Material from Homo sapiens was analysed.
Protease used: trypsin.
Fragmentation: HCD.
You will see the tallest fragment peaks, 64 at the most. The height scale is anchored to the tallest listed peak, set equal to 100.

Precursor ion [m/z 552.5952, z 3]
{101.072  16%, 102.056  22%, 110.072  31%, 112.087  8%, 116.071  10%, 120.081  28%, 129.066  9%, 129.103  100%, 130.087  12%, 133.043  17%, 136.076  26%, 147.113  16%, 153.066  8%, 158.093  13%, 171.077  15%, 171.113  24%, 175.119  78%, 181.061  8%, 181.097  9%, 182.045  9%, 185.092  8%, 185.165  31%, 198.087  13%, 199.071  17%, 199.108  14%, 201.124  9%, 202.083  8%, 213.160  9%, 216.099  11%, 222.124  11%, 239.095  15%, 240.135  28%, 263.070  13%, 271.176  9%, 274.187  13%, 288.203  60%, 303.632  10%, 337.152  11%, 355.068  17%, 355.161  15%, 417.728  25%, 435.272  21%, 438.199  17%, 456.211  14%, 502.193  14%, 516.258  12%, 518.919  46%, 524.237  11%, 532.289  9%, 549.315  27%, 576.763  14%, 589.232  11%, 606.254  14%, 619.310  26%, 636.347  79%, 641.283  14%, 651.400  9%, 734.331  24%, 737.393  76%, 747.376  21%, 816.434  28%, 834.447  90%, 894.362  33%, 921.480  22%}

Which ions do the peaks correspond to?
175.119 is y1 +R, 288.203 is y2 +I, 435.272 is y3 +F, 549.315 is y4 +N, 636.347 is y5 +S, 737.393 is y6 +T, 834.447 is y7 +P, 417.728 is y7²⁺, 921.480 is y8 +S, 158.093 is y1-NH3, 271.176 is y2-NH3, 532.289 is y4-NH3, 816.434 is y7-H2O, 240.135 is b2-H2O, 355.161 is b3-H2O, 456.211 is b4-CH4SO, 502.193 is b4-H2O, 589.232 is b5-H2O, 102.056 is a1, 171.113 is internal PT-CO, 181.097 is internal PT-H2O, 185.092 is internal SP, 198.087 is internal SQ-H2O, 199.108 is internal PT, 202.083 is internal SN, 216.099 is internal SQ, 263.070 is internal DM[+15.9949], 101.072 is Q immonium, 112.087 is R-NH3 immonium, 120.081 is F immonium

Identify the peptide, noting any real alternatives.
EKDM[+15.9949]SQSPTSNFIR, 0.99

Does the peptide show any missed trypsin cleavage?
Count: 1. Location: after K2.

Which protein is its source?
Dedicator of cytokinesis protein 10 (DOCK10, Q96BY6), residues 871 to 884.

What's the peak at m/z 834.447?
The signal at m/z 834.447 corresponds to y7, namely the last 7 residues (PTSNFIR), charge 1+.